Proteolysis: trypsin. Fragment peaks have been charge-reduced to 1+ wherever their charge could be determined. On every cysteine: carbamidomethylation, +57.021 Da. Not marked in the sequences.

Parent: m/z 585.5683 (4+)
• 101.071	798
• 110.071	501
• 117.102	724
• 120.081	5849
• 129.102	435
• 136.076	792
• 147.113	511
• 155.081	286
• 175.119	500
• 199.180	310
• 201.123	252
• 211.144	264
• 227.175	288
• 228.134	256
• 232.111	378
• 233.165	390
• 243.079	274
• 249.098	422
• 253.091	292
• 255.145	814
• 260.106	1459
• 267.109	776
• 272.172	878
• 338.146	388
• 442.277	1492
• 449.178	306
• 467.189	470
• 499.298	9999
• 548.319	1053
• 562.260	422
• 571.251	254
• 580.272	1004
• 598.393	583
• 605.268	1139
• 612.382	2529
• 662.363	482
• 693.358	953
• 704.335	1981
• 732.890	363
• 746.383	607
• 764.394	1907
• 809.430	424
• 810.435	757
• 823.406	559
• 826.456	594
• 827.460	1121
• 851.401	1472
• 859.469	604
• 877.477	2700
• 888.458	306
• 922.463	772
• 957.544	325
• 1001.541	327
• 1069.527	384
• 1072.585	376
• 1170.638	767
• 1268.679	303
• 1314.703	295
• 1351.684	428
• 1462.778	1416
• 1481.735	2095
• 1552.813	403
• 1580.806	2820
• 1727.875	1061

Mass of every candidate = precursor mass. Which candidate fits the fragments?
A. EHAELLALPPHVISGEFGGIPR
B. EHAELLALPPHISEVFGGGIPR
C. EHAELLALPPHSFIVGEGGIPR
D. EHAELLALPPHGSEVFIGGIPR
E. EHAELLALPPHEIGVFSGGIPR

The answer is D.

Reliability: 99%
Matched peaks: 110.071: imm H | 120.081: imm F | 175.119: y1 | 199.180: int(LL-CO) | 211.144: int(LP) | 227.175: int(LL) | 228.134: int(IGG) | 249.098: b2-H2O | 255.145: y2-NH3 | 267.109: b2 | 272.172: y2 | 338.146: b3 | 442.277: y4 | 449.178: b4-H2O | 467.189: b4 | 499.298: y5 | 562.260: b5-H2O | 580.272: b5 | 605.268: int(PPHGSE) | 612.382: y6 | 693.358: b6 | 746.383: b7-H2O | 764.394: b7 | 859.469: b8-H2O | 877.477: b8 | 1268.679: y12 | 1462.778: y14 | 1481.735: b14 | 1552.813: a15 | 1580.806: b15 | 1727.875: b16